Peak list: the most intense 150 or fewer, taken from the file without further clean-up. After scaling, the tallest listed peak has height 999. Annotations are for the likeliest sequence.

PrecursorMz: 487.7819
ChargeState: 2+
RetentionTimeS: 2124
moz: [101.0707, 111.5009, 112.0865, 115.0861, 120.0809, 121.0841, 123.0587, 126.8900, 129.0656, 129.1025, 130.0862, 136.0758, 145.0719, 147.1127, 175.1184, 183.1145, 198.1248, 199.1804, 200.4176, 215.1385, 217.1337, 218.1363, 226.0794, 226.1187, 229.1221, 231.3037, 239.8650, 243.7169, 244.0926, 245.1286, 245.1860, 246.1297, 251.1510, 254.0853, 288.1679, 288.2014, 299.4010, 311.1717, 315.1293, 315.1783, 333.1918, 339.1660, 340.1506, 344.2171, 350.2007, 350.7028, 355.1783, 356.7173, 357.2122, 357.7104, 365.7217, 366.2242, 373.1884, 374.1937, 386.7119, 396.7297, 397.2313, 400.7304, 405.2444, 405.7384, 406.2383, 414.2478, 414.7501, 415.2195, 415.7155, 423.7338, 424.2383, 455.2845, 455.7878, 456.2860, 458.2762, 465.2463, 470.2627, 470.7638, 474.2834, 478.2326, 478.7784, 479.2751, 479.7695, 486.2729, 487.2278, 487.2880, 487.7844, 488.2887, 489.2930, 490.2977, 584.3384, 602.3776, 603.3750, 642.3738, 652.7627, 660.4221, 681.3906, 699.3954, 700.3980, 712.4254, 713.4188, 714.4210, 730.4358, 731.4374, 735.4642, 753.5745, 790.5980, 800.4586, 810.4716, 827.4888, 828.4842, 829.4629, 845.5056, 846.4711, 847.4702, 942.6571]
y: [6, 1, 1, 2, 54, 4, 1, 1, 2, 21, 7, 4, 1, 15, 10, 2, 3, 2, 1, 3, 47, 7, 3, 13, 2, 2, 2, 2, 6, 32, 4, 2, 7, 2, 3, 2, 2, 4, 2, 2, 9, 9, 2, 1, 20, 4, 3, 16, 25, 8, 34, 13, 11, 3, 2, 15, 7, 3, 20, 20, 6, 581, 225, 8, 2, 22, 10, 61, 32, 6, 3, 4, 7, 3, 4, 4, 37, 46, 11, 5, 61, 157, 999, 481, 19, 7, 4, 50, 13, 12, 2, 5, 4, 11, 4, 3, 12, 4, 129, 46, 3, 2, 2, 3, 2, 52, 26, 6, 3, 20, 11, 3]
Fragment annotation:
  147.11 y1+ +K
  333.19 y2+ +W
  602.38 y4+ +IR
  730.44 y5+ +Q
  365.72 y5++
  827.49 y6+ +P
  414.25 y6++
  245.13 b2+ +FP
  373.19 b3+ +Q
  642.37 b5+ +IR
  129.10 y1-H2O+
  130.09 y1-NH3+
  357.21 y5-NH3++
  405.74 y6-NH3++
  355.18 b3-H2O+
  217.13 a2+
  478.78 p-H2O++
  487.78 p++
  198.12 internal-PQ-CO
  226.12 internal-PQ
  101.07 imm Q
  112.09 imm R-NH3
  120.08 imm F
  121.08 imm F isotope
  218.14 a2+ isotope
  246.13 b2+ isotope
  357.71 y5-NH3++ isotope
  366.22 y5++ isotope
  374.19 b3+ isotope
  406.24 y6-NH3++ isotope
  414.75 y6++ isotope
  488.29 p++ isotope
  731.44 y5+ isotope
Suggested sequence: FPQIRWK (98%)
Modified residues: none
Calculated monoisotopic mass: 973.5498 Da
Share of listed intensity explained: 79%
Residues the ladder does not order: I4-R5

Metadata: Recorded for this sample: run type: standard. Fragmentation = HCD. Source: synthetic peptides.